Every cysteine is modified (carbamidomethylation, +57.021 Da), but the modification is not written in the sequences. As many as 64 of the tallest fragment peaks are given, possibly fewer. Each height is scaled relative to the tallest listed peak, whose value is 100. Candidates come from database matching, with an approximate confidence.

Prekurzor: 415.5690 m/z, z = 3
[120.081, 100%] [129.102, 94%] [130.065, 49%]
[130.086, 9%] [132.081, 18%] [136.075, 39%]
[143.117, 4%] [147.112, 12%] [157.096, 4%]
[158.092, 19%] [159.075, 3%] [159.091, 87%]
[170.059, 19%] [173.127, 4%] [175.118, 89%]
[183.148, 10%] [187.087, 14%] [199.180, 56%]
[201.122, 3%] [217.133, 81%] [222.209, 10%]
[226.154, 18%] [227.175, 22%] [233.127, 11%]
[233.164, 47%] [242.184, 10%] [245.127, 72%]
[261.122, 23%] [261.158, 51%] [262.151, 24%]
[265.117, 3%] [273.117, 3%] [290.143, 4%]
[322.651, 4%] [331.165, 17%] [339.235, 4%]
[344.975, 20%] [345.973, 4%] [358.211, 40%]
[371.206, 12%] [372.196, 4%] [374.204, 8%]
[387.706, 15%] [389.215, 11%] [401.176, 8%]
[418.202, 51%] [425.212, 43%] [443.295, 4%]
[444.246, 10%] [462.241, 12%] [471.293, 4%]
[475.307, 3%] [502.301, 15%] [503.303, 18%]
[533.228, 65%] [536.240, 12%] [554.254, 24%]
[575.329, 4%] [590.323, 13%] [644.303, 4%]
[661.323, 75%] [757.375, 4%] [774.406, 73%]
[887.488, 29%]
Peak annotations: {"y1": 175.118, "y2": 290.143, "y3": 418.202, "y4": 533.228, "y5": 661.323, "y5²⁺": 331.165, "y6": 774.406, "y6²⁺": 387.706, "y7": 887.488, "y7²⁺": 444.246, "b2": 245.127, "b3": 358.211, "b4": 471.293, "y1-NH3": 158.092, "y2-NH3": 273.117, "y3-NH3": 401.176, "y5-NH3²⁺": 322.651, "y6-NH3": 757.375, "a2": 217.133, "internal LI-CO": 199.180, "internal LI": 227.175, "internal FL-CO": 233.164, "internal IK": 242.184, "internal FL": 261.158, "immonium F": 120.081}
Best candidate: PFLIIKDQDR - 0.99
Modifications: none | Formula: C57H93N15O16 | Theoretical neutral mass: 1243.6925 Da | Mass error: -5.9 ppm | Matched intensity: 59% | From protein: T-complex protein 1 subunit epsilon (Cct5, P80316) | Protein positions: 15-24 | Precursor neutral mass: 1243.685 Da

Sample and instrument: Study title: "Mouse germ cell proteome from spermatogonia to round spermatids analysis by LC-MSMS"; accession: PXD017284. Organism: Mus musculus. Protease used: trypsin. Recorded with HCD fragmentation (instrument: Q Exactive HF).